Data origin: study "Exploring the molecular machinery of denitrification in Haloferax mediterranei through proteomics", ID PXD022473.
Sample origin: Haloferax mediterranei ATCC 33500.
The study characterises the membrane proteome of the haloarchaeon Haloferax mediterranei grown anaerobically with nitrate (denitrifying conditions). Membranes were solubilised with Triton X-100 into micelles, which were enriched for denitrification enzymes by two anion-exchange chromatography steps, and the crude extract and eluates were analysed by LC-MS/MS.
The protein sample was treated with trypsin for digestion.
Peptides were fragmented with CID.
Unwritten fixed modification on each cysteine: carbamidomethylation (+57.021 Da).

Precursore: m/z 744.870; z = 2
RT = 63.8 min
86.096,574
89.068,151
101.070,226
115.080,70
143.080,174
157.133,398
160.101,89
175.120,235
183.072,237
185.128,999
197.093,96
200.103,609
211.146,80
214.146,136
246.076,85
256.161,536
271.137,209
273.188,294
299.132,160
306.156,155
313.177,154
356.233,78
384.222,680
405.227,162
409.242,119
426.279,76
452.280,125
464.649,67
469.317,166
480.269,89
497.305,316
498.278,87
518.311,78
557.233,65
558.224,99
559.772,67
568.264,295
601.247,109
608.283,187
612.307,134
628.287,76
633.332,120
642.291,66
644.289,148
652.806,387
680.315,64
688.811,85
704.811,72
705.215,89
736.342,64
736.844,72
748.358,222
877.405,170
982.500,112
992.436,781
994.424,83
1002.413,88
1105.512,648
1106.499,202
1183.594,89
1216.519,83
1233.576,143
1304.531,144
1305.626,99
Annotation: immonium L/I (86.10), immonium Q (101.07), int(AA) (143.08), a2 (157.13), y1 (175.12), b2 (185.13), int(AQ) (200.10), b3 (256.16), int(AAQ) (271.14), y2 (306.16), b4 (384.22), y3 (405.23), b5 (497.31), y4 (518.31), y10-H2O^2 (608.28), y5 (633.33), y11-NH3^2 (644.29), y11^2 (652.81), y6 (748.36), y7 (877.41), y8 (992.44), y9 (1105.51), b11 (1183.59), y10 (1233.58)
Candidates:
#1 LAAQIDEDDLVMR [secure, 99%]
Modifications: none
Chemical formula: C62H105N17O23S
Cleavages seen: 11 of 12
Organism: Haloferax mediterranei
Neutral mass: 1487.725 Da
Order not fixed by the main ion series: L1-A2